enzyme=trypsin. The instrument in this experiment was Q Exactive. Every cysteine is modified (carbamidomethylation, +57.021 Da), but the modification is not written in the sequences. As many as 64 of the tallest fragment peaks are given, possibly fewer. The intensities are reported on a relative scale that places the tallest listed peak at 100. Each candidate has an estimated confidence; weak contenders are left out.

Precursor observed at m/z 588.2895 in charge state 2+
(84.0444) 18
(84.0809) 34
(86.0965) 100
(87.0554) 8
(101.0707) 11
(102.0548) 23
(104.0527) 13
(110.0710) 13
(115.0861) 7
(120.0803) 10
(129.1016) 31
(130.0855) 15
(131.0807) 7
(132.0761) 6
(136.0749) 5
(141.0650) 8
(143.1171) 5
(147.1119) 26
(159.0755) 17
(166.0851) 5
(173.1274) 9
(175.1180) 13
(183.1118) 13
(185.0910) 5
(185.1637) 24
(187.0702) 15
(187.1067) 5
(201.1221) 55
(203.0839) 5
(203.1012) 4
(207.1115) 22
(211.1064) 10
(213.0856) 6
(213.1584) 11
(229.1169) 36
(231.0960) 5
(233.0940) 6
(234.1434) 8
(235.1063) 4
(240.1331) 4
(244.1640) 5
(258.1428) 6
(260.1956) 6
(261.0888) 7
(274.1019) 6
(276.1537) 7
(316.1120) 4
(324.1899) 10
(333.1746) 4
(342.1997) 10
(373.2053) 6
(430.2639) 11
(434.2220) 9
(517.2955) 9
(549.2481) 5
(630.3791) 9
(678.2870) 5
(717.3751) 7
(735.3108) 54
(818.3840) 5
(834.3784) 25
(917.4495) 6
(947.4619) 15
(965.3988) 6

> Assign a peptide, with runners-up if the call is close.
EVLVGEDSAEK
Match confidence: 0.90

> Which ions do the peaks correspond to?
86.0965 = immonium L/I | 201.1221 = a(2) | 735.3108 = y(7) | 229.1169 = b(2) | 84.0809 = immonium K-NH3 | 129.1016 = y(1)-H2O | 147.1119 = y(1) | 834.3784 = y(8) | 185.1637 = int VL-CO | 102.0548 = a(1) | 84.0444 = immonium E-H2O | 159.0755 = int SA | 947.4619 = y(9) | 130.0855 = y(1)-NH3 | 213.1584 = int VL | 342.1997 = b(3) | 211.1064 = b(2)-H2O | 324.1899 = b(3)-H2O | 434.2220 = y(4) | 141.0650 = int SA-H2O | 131.0807 = int SA-CO | 276.1537 = y(2) | 258.1428 = y(2)-H2O | 274.1019 = int DSA | 549.2481 = y(5) | 678.2870 = y(6)
Looks chimeric with: ADETQLSPVSK/2 at m/z 587.80, with 187.0702 = b(2) | 234.1434 = y(2) | 316.1120 = b(3) | 430.2639 = y(4) | 517.2955 = y(5) | 630.3791 = y(6)